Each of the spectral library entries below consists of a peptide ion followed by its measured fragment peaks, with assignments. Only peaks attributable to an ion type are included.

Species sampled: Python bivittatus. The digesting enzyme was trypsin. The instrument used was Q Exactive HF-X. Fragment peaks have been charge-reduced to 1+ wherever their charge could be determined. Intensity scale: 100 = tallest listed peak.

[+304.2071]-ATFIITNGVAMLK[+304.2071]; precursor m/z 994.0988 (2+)
120.081	7	immonium F
249.123	2	int TF
273.120	2	int TNG
305.214	22	whole tag
348.256	11	a_1
362.208	2	int TFI
376.251	41	b_1
449.304	2	a_2
451.320	70	y_1
459.289	2	b_2-H2O
477.299	27	b_2
564.404	33	y_2
596.373	14	a_3
606.357	9	b_3-H2O
624.368	59	b_3
695.445	33	y_3
709.457	13	a_4
737.452	83	b_4
766.482	45	y_4
822.540	4	a_5
850.536	56	b_5
865.550	7	y_5
922.572	27	y_6
933.572	6	b_6-H2O
951.583	22	b_6
985.094	4	precursor-H2O²⁺
1019.591	3	y_7-NH3
1036.616	22	y_7
1047.624	3	b_7-H2O
1048.610	2	b_7-NH3
1065.626	10	b_7
1119.653	2	y_8-H2O
1120.635	2	y_8-NH3
1122.648	33	b_8
1137.662	37	y_8
1193.720	5	a_9
1204.693	2	b_9-NH3
1221.717	24	b_9
1233.719	2	y_9-NH3
1250.747	25	y_9
1275.732	3	b_10-NH3
1292.754	23	b_10
1346.807	1	y_10-NH3
1363.832	8	y_10
1406.768	3	b_11-NH3
1423.794	12	b_11
1510.901	5	y_11
1536.876	7	b_12
1611.947	9	y_12
1987.191	100	precursor
ID confidence: 99%

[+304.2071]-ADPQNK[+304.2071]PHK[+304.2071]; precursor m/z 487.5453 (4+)
110.072	10	immonium H
198.124	2	int PQ-CO
207.124	4	int PH-CO
226.119	9	int PQ
235.119	9	int PH
243.109	1	int QN
305.214	44	whole tag
340.162	5	int PQN
348.256	3	a_1
376.252	12	b_1
451.320	38	y_1
491.279	100	b_2
519.358	2	int NK[+304.2071]-CO
530.363	3	int K[+304.2071]P
547.353	6	int NK[+304.2071]
588.334	5	b_3
588.379	40	y_2
667.421	1	y_3-H2O
685.432	46	y_3
688.395	2	a_4
716.390	7	b_4
728.948	1	y_7²⁺
772.464	9	int PQNK[+304.2071]
830.431	3	b_5
1117.731	3	y_4
1231.776	4	y_5
1234.740	4	a_6
1262.733	6	b_6
1456.888	8	y_7
ID confidence: 99%

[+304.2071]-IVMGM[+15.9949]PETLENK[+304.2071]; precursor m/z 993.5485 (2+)
227.103	3	int PE
305.214	32	whole tag
310.139	3	int PET-H2O
328.151	3	int PET
390.303	39	a_1
418.298	100	b_1
451.320	30	y_1
489.372	11	a_2
517.367	63	b_2
548.337	3	y_2-NH3
565.363	39	y_2
620.412	4	a_3
648.407	37	b_3
676.395	3	y_3-H2O
694.405	28	y_3
705.429	34	b_4
788.466	36	b_5-CH4SO
807.490	20	y_4
852.464	32	b_5
908.537	19	y_5
1014.562	10	b_7-CH4SO
1037.579	3	y_6
1078.559	5	b_7
1115.612	16	b_8-CH4SO
1134.632	83	y_7
1179.608	4	b_8
1217.669	11	y_8-CH4SO
1228.692	9	b_9-CH4SO
1274.691	27	b_9-H2O
1281.670	2	y_8
1292.691	3	b_9
1338.688	8	y_9
1357.737	10	b_10-CH4SO
1405.732	23	y_10-CH4SO
1421.736	4	b_10
1469.730	6	y_10
1471.774	9	b_11-CH4SO
1504.800	28	y_11-CH4SO
1535.781	3	b_11
1568.797	8	y_11
1986.087	62	precursor
ID confidence: 99%

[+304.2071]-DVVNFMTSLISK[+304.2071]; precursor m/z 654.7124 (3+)
120.081	62	immonium F
173.128	3	int SL-CO
201.124	5	int SL
214.119	3	int VN
233.096	2	int MT
305.215	3	whole tag
420.242	5	b_1
451.320	34	y_1
519.310	19	b_2
538.352	70	y_2
618.378	29	b_3
651.436	45	y_3
732.421	100	b_4
764.521	4	y_4
851.552	7	y_5
879.489	88	b_5
952.597	5	y_6
1180.598	12	b_8-H2O
ID confidence: 99%

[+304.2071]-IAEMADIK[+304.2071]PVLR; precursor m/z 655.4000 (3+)
112.087	2	immonium R-NH3
158.092	2	y_1-NH3
175.119	24	y_1
271.176	4	y_2-NH3
288.203	2	y_2
305.214	12	whole tag
310.212	1	int PVL
390.304	8	a_1
418.299	17	b_1
467.298	6	y_4-NH3
484.324	17	y_4
489.336	6	b_2
590.384	1	a_3
618.378	12	b_3
661.420	1	int DIK[+304.2071]
742.516	1	int IK[+304.2071]PV
749.419	5	b_4
820.456	3	b_5
916.626	6	y_5
935.483	18	b_6
1029.710	35	y_6
1048.567	3	b_7
1144.737	7	y_7
1215.774	8	y_8
1346.815	12	y_9
1452.876	2	a_8
1475.857	8	y_10
1480.869	15	b_8
1546.895	26	y_11
1659.977	4	b_10-NH3
1676.993	3	b_10
1964.185	100	precursor
ID confidence: 99%

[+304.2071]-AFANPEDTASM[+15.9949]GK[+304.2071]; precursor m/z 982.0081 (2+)
227.102	1	int PE
305.214	20	whole tag
342.130	4	int PED
348.257	20	a_1
376.252	70	b_1
443.176	1	int PEDT
451.320	15	y_1
495.325	15	a_2
508.342	32	y_2
514.213	1	int PEDTA
523.320	46	b_2
591.379	17	y_3-CH4SO
594.357	46	b_3
655.377	7	y_3
678.411	25	y_4-CH4SO
680.405	18	a_4
708.401	100	b_4
742.409	13	y_4
749.449	13	y_5-CH4SO
805.456	4	b_5
813.447	8	y_5
850.496	29	y_6-CH4SO
906.500	3	a_6
914.494	16	y_6
917.471	2	b_6-NH3
934.495	12	b_6
965.524	12	y_7-CH4SO
973.004	3	precursor-H2O²⁺
1029.521	5	y_7
1049.523	33	b_7
1094.566	3	y_8-CH4SO
1122.576	2	a_8
1132.558	2	b_8-H2O
1150.570	9	b_8
1191.617	56	y_9-CH4SO
1203.597	4	b_9-H2O
1221.606	10	b_9
1237.609	2	y_9-H2O
1255.616	25	y_9
1280.646	3	a_10
1290.627	4	b_10-H2O
1305.663	11	y_10-CH4SO
1308.640	7	b_10
1369.661	5	y_10
1376.699	7	y_11-CH4SO
1391.677	3	b_11-CH4SO
1440.699	4	y_11
1448.700	2	b_12-CH4SO
1512.706	2	b_12
1523.766	8	y_12-CH4SO
1587.764	3	y_12
1963.009	49	precursor
ID confidence: 99%